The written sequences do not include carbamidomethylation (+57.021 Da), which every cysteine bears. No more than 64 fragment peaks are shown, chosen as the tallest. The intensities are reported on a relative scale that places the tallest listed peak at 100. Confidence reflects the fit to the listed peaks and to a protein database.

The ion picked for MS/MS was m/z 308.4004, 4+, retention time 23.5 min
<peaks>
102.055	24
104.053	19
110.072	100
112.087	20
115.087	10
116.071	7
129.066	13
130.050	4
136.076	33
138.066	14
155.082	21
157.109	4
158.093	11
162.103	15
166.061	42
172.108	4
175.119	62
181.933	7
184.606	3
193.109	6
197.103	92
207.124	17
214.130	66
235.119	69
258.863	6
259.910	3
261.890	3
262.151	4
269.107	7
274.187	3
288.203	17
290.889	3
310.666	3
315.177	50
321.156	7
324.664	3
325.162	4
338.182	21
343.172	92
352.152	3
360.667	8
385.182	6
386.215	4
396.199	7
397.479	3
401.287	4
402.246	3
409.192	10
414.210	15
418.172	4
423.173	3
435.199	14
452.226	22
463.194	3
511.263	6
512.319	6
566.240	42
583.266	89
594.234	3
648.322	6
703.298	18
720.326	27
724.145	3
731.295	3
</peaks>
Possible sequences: {"GREAPHMNYR": "99%"}
PTMs: none
Formula: C51H79N19O15S
Source protein: RNA-binding protein 6 (RBM6, P78332)
Order taken from the database: G1-R2
Ions assigned:
<peaks>
102.055	24 immonium E
104.053	19 immonium M
110.072	100 immonium H
112.087	20 immonium R-NH3
115.087	10 unassigned
116.071	7 unassigned
129.066	13 unassigned
130.050	4 unassigned
136.076	33 immonium Y
138.066	14 unassigned
155.082	21 unassigned
157.109	4 y1-H2O
158.093	11 y1-NH3
162.103	15 unassigned
166.061	42 unassigned
172.108	4 unassigned
175.119	62 y1
181.933	7 unassigned
184.606	3 unassigned
193.109	6 unassigned
197.103	92 b2-NH3
207.124	17 int PH-CO
214.130	66 b2
235.119	69 int PH
258.863	6 unassigned
259.910	3 unassigned
261.890	3 unassigned
262.151	4 unassigned
269.107	7 int HM
274.187	3 unassigned
288.203	17 unassigned
290.889	3 unassigned
310.666	3 unassigned
315.177	50 a3
321.156	7 y2-NH3
324.664	3 b6²⁺
325.162	4 b3-H2O
338.182	21 y2
343.172	92 b3
352.152	3 y5-NH3²⁺
360.667	8 y5²⁺
385.182	6 unassigned
386.215	4 a4
396.199	7 b4-H2O
397.479	3 unassigned
401.287	4 unassigned
402.246	3 unassigned
409.192	10 y6²⁺
414.210	15 b4
418.172	4 unassigned
423.173	3 unassigned
435.199	14 y3-NH3
452.226	22 y3
463.194	3 unassigned
511.263	6 b5
512.319	6 unassigned
566.240	42 y4-NH3
583.266	89 y4
594.234	3 unassigned
648.322	6 b6
703.298	18 y5-NH3
720.326	27 y5
724.145	3 unassigned
731.295	3 unassigned
</peaks>

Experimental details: The biological material was derived from Homo sapiens. Recorded for this sample: strain: U2OS; material: cells; method: Q Exactive HF; fraction: F2. The digest was prepared with trypsin. Peptides were fragmented with HCD.